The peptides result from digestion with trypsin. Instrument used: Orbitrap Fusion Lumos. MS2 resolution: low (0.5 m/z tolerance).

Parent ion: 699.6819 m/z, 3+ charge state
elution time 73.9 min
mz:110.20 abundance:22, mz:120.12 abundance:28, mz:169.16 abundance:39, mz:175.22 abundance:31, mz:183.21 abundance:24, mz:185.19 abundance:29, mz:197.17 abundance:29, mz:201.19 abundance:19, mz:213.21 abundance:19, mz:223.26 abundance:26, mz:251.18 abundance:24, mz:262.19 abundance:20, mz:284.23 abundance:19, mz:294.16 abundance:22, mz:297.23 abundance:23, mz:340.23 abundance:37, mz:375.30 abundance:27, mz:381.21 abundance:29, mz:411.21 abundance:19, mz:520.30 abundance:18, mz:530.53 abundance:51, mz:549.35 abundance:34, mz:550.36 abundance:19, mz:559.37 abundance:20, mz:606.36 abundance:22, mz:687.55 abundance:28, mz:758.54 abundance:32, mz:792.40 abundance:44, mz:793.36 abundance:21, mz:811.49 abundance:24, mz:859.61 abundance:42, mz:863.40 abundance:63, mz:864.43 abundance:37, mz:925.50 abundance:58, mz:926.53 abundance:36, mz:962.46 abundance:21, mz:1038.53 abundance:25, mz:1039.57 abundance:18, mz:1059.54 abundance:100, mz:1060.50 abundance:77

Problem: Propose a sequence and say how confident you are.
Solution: HILANFDNLPVAGEYMHR (prob. 0.99)

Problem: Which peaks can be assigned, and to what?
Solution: 110.20 = imm H; 120.12 = imm F; 175.22 = y1+; 223.26 = a2+; 251.18 = b2+; 294.16 = y2-H2O+; 530.53 = y9++; 549.35 = b5+; 559.37 = b10-H2O++; 606.36 = y4+; 792.40 = y6+; 793.36 = y6+ isotope; 811.49 = b7+; 863.40 = y7+; 864.43 = y7+ isotope; 925.50 = b8+; 926.53 = b8+ isotope; 962.46 = y8+; 1038.53 = b9+; 1039.57 = b9+ isotope; 1059.54 = y9+; 1060.50 = y9+ isotope

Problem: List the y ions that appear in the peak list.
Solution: y1, y4, y6, y7, y8 and y9.

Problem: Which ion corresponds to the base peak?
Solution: Peak at m/z 1059.54, assigned y9+: the last 9 residues (PVAGEYMHR), charge 1+.

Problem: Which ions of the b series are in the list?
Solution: b2, b5, b7, b8 and b9.